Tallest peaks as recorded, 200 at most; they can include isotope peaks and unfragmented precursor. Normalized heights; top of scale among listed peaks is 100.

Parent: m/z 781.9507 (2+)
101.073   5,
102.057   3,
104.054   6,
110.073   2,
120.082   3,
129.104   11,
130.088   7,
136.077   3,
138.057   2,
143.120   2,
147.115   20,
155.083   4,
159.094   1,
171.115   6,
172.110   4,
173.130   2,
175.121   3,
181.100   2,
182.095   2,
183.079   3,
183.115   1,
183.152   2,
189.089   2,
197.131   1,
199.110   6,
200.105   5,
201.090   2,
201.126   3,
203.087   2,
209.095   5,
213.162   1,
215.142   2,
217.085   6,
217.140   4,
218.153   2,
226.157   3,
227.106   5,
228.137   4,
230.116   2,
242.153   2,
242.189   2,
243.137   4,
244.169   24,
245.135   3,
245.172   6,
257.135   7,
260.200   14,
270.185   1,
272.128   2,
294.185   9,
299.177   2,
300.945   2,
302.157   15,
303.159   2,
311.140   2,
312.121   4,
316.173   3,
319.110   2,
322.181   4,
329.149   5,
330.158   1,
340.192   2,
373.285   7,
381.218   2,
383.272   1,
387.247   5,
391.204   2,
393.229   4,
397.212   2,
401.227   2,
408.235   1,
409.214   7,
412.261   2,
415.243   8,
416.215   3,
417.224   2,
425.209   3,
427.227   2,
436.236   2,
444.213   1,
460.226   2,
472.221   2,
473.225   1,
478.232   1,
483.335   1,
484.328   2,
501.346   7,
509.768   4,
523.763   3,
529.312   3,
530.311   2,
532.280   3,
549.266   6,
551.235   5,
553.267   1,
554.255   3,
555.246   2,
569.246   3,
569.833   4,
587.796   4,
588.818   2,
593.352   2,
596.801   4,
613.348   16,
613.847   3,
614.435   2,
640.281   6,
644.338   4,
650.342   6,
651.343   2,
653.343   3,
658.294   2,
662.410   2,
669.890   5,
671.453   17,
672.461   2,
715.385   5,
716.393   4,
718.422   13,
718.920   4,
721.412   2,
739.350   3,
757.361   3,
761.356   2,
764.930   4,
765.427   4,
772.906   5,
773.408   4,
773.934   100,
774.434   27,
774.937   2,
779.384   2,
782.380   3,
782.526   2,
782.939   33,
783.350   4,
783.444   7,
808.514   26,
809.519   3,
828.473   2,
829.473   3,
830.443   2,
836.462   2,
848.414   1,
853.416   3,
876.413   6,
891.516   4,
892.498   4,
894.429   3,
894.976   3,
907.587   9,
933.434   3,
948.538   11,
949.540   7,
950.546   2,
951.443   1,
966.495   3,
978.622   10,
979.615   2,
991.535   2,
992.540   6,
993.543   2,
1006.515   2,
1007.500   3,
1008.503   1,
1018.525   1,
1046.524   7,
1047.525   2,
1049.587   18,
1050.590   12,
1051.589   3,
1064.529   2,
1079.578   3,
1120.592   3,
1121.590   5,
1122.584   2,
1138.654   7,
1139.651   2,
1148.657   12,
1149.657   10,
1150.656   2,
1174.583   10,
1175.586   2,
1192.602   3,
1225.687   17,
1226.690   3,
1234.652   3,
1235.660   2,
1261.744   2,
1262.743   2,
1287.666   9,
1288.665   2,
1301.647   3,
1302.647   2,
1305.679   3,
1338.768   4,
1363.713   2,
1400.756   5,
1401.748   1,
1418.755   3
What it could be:
- VAMIVTGGLQTVAFR (confidence 0.90)
Mods: none
Elemental formula: C70H119N19O19S
Cleavages seen: 10 of 14
Measured neutral mass: 1561.887 Da
Ion assignments: immonium Q 101.073, immonium M 104.054, immonium F 120.082, a2 143.120, b2 171.115, y1 175.121, b3 302.157, b3+i 303.159, a4 387.247, y3 393.229, b4 415.243, y5 593.352, y6 721.412, y8 891.516, y9 948.538, y9+i 949.540, y9+2i 950.546, y10 1049.587, y10+i 1050.590, y10+2i 1051.589, y11 1148.657, y11+i 1149.657, y11+2i 1150.656, y12 1261.744, y12+i 1262.743
Further peaks fit a co-eluting peptide: QAELEYIWIGDPK/2 at m/z 781.41, with y1 147.115, b2 200.105, y2 244.169, b3 329.149, y6 715.385, y7 828.473, y8 991.535

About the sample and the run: Conditions of this sample: material: bacterial cells; medium: meat simulation medium; time: exponential growth phase. The digesting enzyme was trypsin. For these measurements the instrument was Q Exactive HF-X and fragmentation was done by HCD.